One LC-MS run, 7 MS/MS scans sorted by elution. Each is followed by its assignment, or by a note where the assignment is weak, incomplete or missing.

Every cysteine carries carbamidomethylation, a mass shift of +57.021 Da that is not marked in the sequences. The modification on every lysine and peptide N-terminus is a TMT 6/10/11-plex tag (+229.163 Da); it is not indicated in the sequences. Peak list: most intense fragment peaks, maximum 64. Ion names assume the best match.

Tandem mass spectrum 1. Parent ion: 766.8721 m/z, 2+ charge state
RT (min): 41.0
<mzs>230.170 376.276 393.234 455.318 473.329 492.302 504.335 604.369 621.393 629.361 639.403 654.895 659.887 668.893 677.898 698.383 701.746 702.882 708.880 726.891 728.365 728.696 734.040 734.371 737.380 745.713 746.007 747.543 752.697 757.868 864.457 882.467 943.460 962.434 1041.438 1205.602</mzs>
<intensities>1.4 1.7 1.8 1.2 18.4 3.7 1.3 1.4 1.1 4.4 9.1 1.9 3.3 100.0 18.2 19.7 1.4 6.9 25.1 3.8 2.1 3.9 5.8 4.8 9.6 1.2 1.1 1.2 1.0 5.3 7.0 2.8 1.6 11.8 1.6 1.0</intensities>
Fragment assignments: intact tag = 230.170, y1 = 376.276, b1 = 393.234, y2-H2O = 455.318, y2 = 473.329, b2 = 492.302, b3 = 629.361, y4-H3PO4 = 639.403, b4-H3PO4 = 698.383, y4 = 737.380, parent-H2O 2+ = 757.868, y6-H3PO4 = 943.460, b6-H3PO4 = 962.434, y6 = 1041.438
Candidate peptides: {"YVHS(+79.97)PS(+79.97)PK": "99%"}

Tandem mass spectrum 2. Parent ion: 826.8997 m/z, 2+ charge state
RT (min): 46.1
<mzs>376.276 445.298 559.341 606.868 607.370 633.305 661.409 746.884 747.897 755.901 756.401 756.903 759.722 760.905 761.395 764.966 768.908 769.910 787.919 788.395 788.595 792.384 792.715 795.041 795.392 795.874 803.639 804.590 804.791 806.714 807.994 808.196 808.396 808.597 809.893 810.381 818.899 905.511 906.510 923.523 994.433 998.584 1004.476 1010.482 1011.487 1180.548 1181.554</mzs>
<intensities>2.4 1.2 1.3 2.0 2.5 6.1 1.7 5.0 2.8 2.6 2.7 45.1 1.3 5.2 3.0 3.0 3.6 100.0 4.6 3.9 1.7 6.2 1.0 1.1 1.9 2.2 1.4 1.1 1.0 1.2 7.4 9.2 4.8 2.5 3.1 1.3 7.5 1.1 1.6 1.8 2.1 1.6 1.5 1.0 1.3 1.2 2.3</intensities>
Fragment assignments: y1 = 376.276, y2-H3PO4 = 445.298, b4 = 633.305
Candidate peptides: {"NSSDQTFTS(+79.97)K": "65%", "NSSDQT(+79.97)FTSK": "15%", "NSSDQTFT(+79.97)SK": "10%"}

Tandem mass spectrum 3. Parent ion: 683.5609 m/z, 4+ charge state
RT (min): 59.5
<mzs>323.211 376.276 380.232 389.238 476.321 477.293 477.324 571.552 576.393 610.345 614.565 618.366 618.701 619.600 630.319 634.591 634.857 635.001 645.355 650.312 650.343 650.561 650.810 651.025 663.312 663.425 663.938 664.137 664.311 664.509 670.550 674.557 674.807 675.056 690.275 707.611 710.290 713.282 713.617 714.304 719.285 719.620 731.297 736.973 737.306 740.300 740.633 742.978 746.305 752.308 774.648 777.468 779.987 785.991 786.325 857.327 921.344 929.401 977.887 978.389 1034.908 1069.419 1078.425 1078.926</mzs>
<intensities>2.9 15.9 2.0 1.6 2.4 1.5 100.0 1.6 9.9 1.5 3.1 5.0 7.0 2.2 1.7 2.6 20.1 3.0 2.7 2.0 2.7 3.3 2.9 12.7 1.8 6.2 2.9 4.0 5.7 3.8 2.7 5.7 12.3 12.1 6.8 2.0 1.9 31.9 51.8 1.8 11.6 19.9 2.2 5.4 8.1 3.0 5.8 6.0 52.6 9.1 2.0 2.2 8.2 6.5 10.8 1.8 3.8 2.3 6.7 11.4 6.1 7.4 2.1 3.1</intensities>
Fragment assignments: y4-H2O 2+ = 323.211, y1 = 376.276, y5-H2O 2+ = 380.232, y5 2+ = 389.238, y2 = 477.324, b11 3+ = 571.552, y3 = 576.393, b12 3+ = 614.565, y4 = 663.425, b14 3+ = 690.275, b15 3+ = 719.285, b15 3+ iso1 = 719.620, b16 3+ = 752.308, y5 = 777.468, b17 3+ = 785.991, b17 3+ iso1 = 786.325, b12 2+ = 921.344, b13 2+ = 977.887, b13 2+ iso1 = 978.389, b14 2+ = 1034.908, b15-H2O 2+ = 1069.419, b15 2+ = 1078.425, b15 2+ iso1 = 1078.926
Candidate peptides: {"HHYSNM(+15.99)YHDS(+79.97)DELNSVTK": "45%", "HHY(+79.97)SNM(+15.99)YHDSDELNSVTK": "20%", "HHYSNM(+15.99)Y(+79.97)HDSDELNSVTK": "10%", "HHYS(+79.97)NM(+15.99)YHDSDELNSVTK": "10%"}

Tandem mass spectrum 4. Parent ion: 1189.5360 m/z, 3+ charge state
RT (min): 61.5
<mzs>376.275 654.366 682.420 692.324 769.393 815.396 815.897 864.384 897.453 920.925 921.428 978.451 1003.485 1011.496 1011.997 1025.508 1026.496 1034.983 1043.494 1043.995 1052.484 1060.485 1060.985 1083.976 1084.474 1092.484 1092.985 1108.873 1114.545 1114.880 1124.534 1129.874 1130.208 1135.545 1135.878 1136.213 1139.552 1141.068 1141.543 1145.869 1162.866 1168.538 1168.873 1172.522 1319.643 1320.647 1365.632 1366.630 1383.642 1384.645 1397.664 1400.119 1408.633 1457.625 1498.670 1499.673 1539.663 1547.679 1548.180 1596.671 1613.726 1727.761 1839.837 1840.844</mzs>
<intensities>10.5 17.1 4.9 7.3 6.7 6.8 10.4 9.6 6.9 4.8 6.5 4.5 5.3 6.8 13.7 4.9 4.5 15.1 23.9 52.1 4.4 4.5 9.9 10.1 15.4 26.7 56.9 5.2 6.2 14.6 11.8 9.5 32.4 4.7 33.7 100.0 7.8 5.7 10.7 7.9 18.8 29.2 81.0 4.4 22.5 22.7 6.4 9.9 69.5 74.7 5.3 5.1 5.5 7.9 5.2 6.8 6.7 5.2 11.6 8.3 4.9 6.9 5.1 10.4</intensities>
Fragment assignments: y1 = 376.275, y3 = 654.366, b4-H2O = 682.420, y9 2+ = 692.324, y4 = 769.393, b12-H3PO4 2+ = 815.396, b12-H3PO4 2+ iso1 = 815.897, b12 2+ = 864.384, y5 = 897.453, b13 2+ = 920.925, b13 2+ iso1 = 921.428, y6 = 1025.508, b16-H3PO4 2+ = 1043.494, b16-H3PO4 2+ iso1 = 1043.995, b16-NH3 2+ = 1083.976, b16-NH3 2+ iso1 = 1084.474, b16 2+ = 1092.484, b16 2+ iso1 = 1092.985, y7 = 1139.552, y9-CH4SO = 1319.643, y9-CH4SO iso1 = 1320.647, y9-H2O = 1365.632, y9-H2O iso1 = 1366.630, y9 = 1383.642, y9 iso1 = 1384.645, y10 = 1498.670, y10 iso1 = 1499.673, b12 = 1727.761, y13 = 1839.837, b13 = 1840.844
Candidate peptides: {"RINSM(+15.99)NNLQS(+79.97)EDLNNDPM(+15.99)NQQDYDK": "65%", "RINS(+79.97)M(+15.99)NNLQSEDLNNDPM(+15.99)NQQDYDK": "20%"}

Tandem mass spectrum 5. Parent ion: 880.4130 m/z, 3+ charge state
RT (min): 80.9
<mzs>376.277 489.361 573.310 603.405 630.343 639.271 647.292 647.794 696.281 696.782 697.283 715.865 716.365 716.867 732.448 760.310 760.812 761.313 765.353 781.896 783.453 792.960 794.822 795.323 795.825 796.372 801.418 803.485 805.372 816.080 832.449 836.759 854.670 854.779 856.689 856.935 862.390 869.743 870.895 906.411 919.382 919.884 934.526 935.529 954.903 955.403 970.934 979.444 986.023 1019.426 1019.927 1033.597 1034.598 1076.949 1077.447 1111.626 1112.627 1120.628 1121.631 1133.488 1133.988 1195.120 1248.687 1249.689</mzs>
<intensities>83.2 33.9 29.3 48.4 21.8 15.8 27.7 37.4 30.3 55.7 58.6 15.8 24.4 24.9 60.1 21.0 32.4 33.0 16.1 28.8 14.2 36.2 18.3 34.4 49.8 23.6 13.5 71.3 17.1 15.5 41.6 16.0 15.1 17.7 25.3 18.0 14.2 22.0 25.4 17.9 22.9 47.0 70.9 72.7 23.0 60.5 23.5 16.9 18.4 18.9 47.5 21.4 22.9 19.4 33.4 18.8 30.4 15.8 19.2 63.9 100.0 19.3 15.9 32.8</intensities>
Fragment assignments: y1 = 376.277, y2 = 489.361, y3 = 603.405, b3 = 630.343, b9 2+ = 696.281, y4 = 732.448, b10 2+ = 760.310, b10 2+ iso1 = 760.812, b10 2+ iso2 = 761.313, b11-H2O 2+ = 794.822, b11-H2O 2+ iso1 = 795.323, b11-H2O 2+ iso2 = 795.825, y5 = 803.485, y6 = 934.526, y6 iso1 = 935.529, y7 = 1033.597, y7 iso1 = 1034.598, y8 = 1120.628, y8 iso1 = 1121.631, y9 = 1248.687
Candidate peptides: {"REDSNMY(+79.97)ADQSVMAENIK": "65%", "REDS(+79.97)NMYADQSVMAENIK": "35%"}

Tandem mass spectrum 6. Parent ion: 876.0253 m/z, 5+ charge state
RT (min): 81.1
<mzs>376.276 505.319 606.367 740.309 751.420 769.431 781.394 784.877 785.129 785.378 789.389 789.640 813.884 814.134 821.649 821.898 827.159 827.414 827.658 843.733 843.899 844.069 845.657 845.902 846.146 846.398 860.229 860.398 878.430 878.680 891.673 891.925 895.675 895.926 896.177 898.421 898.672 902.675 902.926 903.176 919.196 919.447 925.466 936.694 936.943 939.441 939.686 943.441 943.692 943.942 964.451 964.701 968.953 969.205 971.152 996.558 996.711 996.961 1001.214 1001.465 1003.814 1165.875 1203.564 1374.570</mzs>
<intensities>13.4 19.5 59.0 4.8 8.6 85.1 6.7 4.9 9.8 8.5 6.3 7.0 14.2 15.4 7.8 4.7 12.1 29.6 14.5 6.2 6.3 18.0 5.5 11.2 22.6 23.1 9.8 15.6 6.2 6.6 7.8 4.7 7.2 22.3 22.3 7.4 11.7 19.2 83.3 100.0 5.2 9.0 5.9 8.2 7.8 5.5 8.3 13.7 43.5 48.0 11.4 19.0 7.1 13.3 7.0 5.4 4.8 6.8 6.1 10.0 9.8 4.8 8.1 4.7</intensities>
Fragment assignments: y1 = 376.276, y2 = 505.319, y3 = 606.367, y4-H2O = 751.420, y4 = 769.431, b5 = 789.389, y6 = 996.558, b9 = 1374.570
Candidate peptides: {"SIDDEY(+79.97)INDNRVNNGNIKEEHQDENIYTEK": "45%", "S(+79.97)IDDEYINDNRVNNGNIKEEHQDENIYTEK": "45%"}

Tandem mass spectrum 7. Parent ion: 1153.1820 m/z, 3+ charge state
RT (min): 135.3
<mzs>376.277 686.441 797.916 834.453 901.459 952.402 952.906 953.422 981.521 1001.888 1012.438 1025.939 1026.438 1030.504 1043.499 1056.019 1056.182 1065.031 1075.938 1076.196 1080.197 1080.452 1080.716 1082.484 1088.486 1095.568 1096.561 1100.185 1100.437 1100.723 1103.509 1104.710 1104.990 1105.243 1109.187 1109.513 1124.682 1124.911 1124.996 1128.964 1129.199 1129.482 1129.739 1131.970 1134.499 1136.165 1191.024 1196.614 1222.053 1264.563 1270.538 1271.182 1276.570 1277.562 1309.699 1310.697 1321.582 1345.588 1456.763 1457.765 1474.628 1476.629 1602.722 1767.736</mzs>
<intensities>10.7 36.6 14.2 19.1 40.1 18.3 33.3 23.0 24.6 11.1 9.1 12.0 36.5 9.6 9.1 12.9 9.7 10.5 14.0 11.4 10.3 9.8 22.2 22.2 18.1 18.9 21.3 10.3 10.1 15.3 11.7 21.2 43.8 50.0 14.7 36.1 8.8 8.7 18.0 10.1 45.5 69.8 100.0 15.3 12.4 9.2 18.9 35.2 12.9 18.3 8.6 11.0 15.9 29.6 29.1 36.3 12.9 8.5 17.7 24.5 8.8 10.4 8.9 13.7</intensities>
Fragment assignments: y1 = 376.277, y5 = 834.453, b6 = 901.459, b14-H3PO4 2+ = 952.402, b14-H3PO4 2+ iso1 = 952.906, y6 = 981.521, b15-H3PO4 2+ = 1025.939, b7 = 1030.504, b16-H3PO4 2+ = 1082.484, y7 = 1095.568, y8 = 1196.614, y18-NH3 2+ = 1270.538, b9 = 1276.570, y9 = 1309.699, y9 iso1 = 1310.697, b10-H3PO4 = 1345.588, y10 = 1456.763, y10 iso1 = 1457.765, b11-H3PO4 = 1474.628
Candidate peptides: {"NTNLNDEMDS(+79.97)EYEHFLTNFNTENK": "99%"}

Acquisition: This sample is of Plasmodium falciparum 3D7 origin. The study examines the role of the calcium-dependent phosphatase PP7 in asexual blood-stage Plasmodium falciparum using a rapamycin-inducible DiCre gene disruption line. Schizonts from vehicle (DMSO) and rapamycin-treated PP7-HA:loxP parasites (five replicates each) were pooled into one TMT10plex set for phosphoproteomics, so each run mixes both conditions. Conditions of this sample: strain: 3D7 DiCre PP7-HA:loxP; material: schizonts (saponin-lysed parasite pellet); medium: RPMI 1640 with Albumax II in human erythrocytes; extract: SMOAC phosphopeptide enrichment, basic reversed-phase fractionation; tmt channels: vehicle (DMSO) vs rapamycin-induced PP7 disruption, 5 each; fraction: fraction 4. Cleavage enzyme: trypsin. For these measurements the instrument was Orbitrap Eclipse and fragmentation was done by CID.